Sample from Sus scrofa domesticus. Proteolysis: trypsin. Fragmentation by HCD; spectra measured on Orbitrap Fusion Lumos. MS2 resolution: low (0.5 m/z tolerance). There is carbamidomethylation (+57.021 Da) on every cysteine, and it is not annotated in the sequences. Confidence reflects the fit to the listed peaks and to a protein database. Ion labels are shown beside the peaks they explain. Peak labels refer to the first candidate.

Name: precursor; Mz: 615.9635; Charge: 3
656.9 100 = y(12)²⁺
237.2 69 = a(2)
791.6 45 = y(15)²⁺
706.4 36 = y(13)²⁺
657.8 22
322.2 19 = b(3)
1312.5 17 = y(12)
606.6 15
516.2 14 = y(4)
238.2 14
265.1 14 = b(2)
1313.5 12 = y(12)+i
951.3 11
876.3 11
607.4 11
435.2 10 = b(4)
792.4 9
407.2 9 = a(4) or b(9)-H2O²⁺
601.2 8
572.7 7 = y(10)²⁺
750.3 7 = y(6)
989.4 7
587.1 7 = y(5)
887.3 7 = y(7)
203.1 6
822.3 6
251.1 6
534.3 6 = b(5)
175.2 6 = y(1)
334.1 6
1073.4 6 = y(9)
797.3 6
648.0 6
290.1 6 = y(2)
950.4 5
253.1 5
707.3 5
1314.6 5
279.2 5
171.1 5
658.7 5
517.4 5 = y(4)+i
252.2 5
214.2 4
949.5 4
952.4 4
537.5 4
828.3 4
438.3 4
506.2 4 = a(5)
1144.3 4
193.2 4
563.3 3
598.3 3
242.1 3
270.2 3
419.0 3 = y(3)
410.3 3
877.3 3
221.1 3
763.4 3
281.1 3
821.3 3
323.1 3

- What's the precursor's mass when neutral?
  1844.869 Da, calculated as (m/z − 1.00728) × 3.

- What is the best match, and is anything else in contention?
  TYGLVPAAGEHYAPEDR (confident)